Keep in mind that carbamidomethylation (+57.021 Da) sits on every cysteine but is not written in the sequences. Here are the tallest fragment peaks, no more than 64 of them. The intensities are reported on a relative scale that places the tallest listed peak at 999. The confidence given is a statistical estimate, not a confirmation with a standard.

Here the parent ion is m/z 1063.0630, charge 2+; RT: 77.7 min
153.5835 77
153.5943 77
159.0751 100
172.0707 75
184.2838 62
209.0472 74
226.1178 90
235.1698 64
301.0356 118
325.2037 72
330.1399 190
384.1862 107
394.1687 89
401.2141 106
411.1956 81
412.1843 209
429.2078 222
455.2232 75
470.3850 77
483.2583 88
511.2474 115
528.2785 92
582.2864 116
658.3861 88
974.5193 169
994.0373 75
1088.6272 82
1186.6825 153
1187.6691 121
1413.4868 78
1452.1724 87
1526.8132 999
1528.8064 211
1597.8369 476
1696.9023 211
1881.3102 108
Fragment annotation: 658.3861: y6, 974.5193: y9 +TQS, 1186.6825: y11 +VI, 1526.8132: y14 +PQD, 1597.8369: y15 +A, 1696.9023: y16 +V, 159.0751: b2 +SA, 330.1399: b4 +GN, 429.2078: b5 +V, 528.2785: b6 +V, 411.1956: b5-H2O, 412.1843: b5-NH3, 511.2474: b6-NH3, 582.2864: b7-NH3, 401.2141: a5, 172.0707: internal GN, 226.1178: internal PQ
Peptide candidates: {"SAGNVVAPQDVITQSGAEILR": "good, 90%"}
Modifications: none | Molecular formula: C90H153N27O32 | Theoretical neutral mass: 2124.1175 Da | Mass error: -2.8 ppm | Matched intensity: 67% | Cleavages seen: 8 of 20 | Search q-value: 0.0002 | Protein match: Isoleucine--tRNA ligase (ileS, A0A0K2G8W7) | Location: 620-640 | Protein's organism: Nitrospira moscoviensis | Observed mass: 2124.111 Da | Residues whose order the peaks leave open: S1-A2, G3-N4, P8-D10, V11-I12, T13-S15, G16-R21

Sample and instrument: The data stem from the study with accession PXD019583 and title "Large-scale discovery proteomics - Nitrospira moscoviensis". Sample species: Nitrospira moscoviensis. The sample: run type: fraction series; strain: M-1; genome: NZ_CP011801.1; material: cells; medium: NOB mineral salts medium with nitrite; setting: membrane bioreactor, steady state; extract: soluble protein fraction, high pH reversed-phase fractionated; fraction: high pH fraction 5. Peptides were produced with trypsin as the protease. Data acquired on Q Exactive.